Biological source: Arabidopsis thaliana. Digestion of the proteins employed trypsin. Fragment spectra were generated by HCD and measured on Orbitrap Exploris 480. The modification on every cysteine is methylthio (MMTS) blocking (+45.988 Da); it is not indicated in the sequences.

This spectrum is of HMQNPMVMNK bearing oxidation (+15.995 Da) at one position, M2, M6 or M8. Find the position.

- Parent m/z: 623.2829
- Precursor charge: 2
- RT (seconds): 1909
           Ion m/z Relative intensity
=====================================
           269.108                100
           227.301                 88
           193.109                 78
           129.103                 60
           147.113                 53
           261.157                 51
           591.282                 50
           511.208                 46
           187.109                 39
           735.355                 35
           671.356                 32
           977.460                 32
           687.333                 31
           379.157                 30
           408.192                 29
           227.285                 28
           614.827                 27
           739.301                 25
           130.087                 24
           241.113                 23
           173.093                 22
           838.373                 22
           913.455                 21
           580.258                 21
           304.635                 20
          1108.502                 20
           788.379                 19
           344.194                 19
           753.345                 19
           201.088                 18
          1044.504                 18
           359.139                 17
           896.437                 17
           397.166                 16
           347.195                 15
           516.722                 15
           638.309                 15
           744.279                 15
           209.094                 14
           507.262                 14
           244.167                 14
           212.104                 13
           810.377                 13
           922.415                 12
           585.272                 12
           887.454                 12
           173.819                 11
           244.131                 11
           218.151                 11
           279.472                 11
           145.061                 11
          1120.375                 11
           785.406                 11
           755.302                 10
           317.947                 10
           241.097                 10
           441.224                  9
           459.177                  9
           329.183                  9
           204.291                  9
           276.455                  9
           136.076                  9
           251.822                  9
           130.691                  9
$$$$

The ions y3 at 408.192, b6 at 739.301 and b7 at 838.373 fit M8 and not M6. The fragment evidence, b2 at 269.108, b4 at 511.208 and y6 at 735.355, agrees with M8 but not with M2. M8 is the site: HMQNPMVM(+15.99)NK.

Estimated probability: 99%
Matched peaks: {"147.113": "y1", "261.157": "y2", "408.192": "y3", "507.262": "y4", "638.309": "y5", "735.355": "y6", "977.460": "y8", "1108.502": "y9", "269.108": "b2", "397.166": "b3", "511.208": "b4", "304.635": "b5(2+)", "739.301": "b6", "838.373": "b7", "129.103": "y1-H2O", "130.087": "y1-NH3", "244.131": "y2-NH3", "344.194": "y3-CH4SO", "671.356": "y6-CH4SO", "913.455": "y8-CH4SO", "1044.504": "y9-CH4SO", "379.157": "b3-H2O", "241.113": "a2", "810.377": "a7", "591.282": "precursor-CH4SO(2+)"}